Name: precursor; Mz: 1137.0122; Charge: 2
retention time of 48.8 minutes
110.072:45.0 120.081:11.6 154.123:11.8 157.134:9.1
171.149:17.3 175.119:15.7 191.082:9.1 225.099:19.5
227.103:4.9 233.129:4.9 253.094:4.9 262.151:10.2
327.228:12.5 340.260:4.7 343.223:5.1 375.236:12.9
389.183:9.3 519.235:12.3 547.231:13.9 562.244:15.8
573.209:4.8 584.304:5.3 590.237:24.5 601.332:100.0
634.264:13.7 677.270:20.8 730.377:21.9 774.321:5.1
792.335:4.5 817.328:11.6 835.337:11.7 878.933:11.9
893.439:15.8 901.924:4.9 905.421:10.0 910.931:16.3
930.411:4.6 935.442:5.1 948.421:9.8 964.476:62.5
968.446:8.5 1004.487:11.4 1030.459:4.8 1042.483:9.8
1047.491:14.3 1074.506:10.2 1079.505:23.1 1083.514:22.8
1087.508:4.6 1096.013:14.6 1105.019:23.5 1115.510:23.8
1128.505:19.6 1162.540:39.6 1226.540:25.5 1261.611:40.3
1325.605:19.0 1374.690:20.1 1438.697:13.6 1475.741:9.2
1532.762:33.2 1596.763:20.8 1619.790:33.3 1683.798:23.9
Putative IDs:
* [+43.0058]-FFDHSGTLVM[+15.9949]DAYEPEISR [90%]
Calculated monoisotopic mass: 2272.0106 Da; Precursor mass error: -0.4 ppm; Backbone bonds with an ion: 16 of 18; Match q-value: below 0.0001; Protein: Signal peptidase complex subunit 2 (Spcs2, Q9CYN2); Position in protein: 196-214; Species: Mus musculus
Assignments:
| m/z | ion |
|---|---|
| 110.07 | imm H |
| 120.08 | imm F |
| 175.12 | y_1+ |
| 191.08 | b_1+ |
| 225.10 | internal-HS |
| 227.10 | internal-EP |
| 253.09 | internal-DH |
| 262.15 | y_2+ |
| 375.24 | y_3+ |
| 562.24 | a_4+ |
| 584.30 | y_5-NH3+ |
| 590.24 | b_4+ |
| 601.33 | y_5+ |
| 677.27 | b_5+ |
| 730.38 | y_6+ |
| 817.33 | b_7-H2O+ |
| 835.34 | b_7+ |
| 878.93 | y_16-CH4SO++ |
| 893.44 | y_7+ |
| 901.92 | y_16-H2O++ |
| 910.93 | y_16++ |
| 930.41 | b_8-H2O+ |
| 948.42 | b_8+ |
| 964.48 | y_8+ |
| 968.45 | y_17++ |
| 1047.49 | b_9+ |
| 1079.51 | y_9+ |
| 1105.02 | parent-CH4SO++ |
| 1128.51 | parent-NH3++ |
| 1162.54 | y_10-CH4SO+ |
| 1226.54 | y_10+ |
| 1261.61 | y_11-CH4SO+ |
| 1325.61 | y_11+ |
| 1374.69 | y_12-CH4SO+ |
| 1438.70 | y_12+ |
| 1475.74 | y_13-CH4SO+ |
| 1532.76 | y_14-CH4SO+ |
| 1596.76 | y_14+ |
| 1619.79 | y_15-CH4SO+ |
| 1683.80 | y_15+ |

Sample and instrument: The sample was sourced from Mus musculus. Enzyme used for proteolysis: trypsin. Fragmentation method: HCD.